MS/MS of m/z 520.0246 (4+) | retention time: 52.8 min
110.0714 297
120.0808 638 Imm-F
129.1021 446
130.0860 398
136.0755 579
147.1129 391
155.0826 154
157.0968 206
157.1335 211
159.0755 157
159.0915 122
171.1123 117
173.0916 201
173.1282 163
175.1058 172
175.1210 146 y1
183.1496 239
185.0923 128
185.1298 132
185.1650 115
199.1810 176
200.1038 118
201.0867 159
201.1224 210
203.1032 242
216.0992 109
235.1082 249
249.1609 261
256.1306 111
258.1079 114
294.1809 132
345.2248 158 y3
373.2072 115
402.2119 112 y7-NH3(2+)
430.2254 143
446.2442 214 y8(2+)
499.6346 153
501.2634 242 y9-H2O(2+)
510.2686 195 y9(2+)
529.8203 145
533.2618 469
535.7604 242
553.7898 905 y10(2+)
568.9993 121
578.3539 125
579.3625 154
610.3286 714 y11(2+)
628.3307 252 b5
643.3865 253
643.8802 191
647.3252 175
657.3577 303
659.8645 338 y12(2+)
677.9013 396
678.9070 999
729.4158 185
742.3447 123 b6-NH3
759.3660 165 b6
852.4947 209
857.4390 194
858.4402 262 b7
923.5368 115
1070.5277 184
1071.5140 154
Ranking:
1) KLEQEMVLSQAFGRDLGR: probable, 90%
Modified residues: none
Chemical formula: C89H149N27O28S
Error: -4.5 ppm
Bond coverage: 8 of 17
Measured neutral mass: 2076.069 Da

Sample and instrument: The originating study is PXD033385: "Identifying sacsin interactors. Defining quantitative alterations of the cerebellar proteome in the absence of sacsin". The study covers Homo sapiens and Mus musculus. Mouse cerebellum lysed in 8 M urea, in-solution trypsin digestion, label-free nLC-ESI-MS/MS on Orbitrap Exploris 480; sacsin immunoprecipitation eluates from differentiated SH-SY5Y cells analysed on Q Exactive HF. The proteins were cleaved with trypsin. Precursors were fragmented using HCD.